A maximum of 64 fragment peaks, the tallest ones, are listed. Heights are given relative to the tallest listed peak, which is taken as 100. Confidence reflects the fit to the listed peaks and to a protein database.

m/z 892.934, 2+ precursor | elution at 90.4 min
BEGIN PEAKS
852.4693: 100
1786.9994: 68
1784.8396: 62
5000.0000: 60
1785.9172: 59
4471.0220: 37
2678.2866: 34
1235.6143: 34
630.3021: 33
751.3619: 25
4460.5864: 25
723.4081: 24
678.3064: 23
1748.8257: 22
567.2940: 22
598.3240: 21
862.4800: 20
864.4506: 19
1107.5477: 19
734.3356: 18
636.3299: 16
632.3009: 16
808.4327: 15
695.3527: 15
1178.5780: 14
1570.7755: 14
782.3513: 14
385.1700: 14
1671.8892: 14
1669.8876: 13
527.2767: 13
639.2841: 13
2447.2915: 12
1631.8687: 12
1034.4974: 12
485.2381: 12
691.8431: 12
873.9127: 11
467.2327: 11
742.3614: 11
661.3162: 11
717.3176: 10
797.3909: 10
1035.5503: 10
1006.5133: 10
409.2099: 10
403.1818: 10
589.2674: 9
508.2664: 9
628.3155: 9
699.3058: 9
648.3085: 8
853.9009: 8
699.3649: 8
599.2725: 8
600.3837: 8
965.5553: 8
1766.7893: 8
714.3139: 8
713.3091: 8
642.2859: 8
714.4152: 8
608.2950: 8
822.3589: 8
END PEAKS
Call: VDSTFGAGWLDQVFDK
Match probability: 0.99
PTMs: none | Measured neutral mass: 1783.853 Da | Residues whose order the peaks leave open: V1-D2, G8-W9, Q12-V13, F14-K16
What each peak is: b4-H2O = 385.1700, b4 = 403.1818, y3 = 409.2099, b6-H2O = 589.2674, y5 = 636.3299, b7 = 678.3064, y12^2+ = 691.8431, b8-H2O = 717.3176, y6-NH3 = 734.3356, y13^2+ = 742.3614, y6 = 751.3619, y7 = 864.4506, b10 = 1034.4974, y9 = 1107.5477, y10 = 1178.5780, y11 = 1235.6143, y14 = 1570.7755, prec = 1784.8396

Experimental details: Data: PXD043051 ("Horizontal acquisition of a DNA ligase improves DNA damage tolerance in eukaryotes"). Biological source: Adineta vaga. The sample: material: whole animal soluble protein extract. The proteins had been digested by trypsin. Spectra from timsTOF Pro.